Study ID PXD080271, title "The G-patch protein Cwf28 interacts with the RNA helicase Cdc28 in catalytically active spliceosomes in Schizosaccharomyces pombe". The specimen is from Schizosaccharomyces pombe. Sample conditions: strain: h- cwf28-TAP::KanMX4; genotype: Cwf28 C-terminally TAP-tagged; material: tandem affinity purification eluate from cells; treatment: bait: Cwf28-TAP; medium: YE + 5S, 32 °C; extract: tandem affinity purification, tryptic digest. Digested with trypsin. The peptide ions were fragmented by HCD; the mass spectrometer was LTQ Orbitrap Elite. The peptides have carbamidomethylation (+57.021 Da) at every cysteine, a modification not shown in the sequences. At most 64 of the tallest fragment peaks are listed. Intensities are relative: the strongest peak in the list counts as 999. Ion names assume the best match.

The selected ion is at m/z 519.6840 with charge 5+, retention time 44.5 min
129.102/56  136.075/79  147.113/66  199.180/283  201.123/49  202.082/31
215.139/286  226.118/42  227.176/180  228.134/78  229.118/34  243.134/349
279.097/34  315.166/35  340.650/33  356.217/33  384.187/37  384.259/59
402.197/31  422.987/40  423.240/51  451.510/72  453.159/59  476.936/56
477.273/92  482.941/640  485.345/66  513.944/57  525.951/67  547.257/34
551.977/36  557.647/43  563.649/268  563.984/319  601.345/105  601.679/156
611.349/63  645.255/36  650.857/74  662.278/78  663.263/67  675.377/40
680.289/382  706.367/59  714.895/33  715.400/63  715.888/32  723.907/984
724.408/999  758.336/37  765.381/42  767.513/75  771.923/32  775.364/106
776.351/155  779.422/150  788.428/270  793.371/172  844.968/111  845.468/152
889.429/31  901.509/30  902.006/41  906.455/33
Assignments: y1-H2O (129.102), imm Y (136.075), y1 (147.113), LL-CO internal (199.180), DL-CO internal (201.123), NS internal (202.082), IE-CO internal (215.139), PQ internal (226.118), LL internal (227.176), b2 (228.134), DL internal (229.118), IE internal (243.134), YD internal (279.097), b3 (315.166), LIE internal (356.217), b4-H2O (384.187), y7 2+ (384.259), b4 (402.197), SSYD internal (453.159), y13 3+ (482.941), y4 (485.345), y14 3+ (525.951), b5-H2O (547.257), y15 3+ (563.649), y15 3+ isotope (563.984), y16 3+ (601.345), y16 3+ isotope (601.679), y11 2+ (611.349), b6-H2O (662.278), b6-NH3 (663.263), y12 2+ (675.377), b6 (680.289), y13-H2O 2+ (714.895), y13-NH3 2+ (715.400), y13 2+ (723.907), y13 2+ isotope (724.408), a7 (765.381), y7 (767.513), b7-H2O (775.364), b7-NH3 (776.351), y14-H2O 2+ (779.422), y14 2+ (788.428), b7 (793.371), y15 2+ (844.968), y15 2+ isotope (845.468), b8-NH3 (889.429), y16 2+ (901.509), y16 2+ isotope (902.006), b8 (906.455)
Ranking:
1. LNSSYDLLIEPQSHETPGKPLKK (confidence 99%)
Mods: none
Monoisotopic mass: 2593.3752 Da
Mass error: +3.3 ppm
Explained intensity: 91%
Bonds covered: 13 of 22
Organism: Schizosaccharomyces pombe
Stretches of unproven order: L1-N2, Y5-D6, S13-T16, P17-K19, P20-K22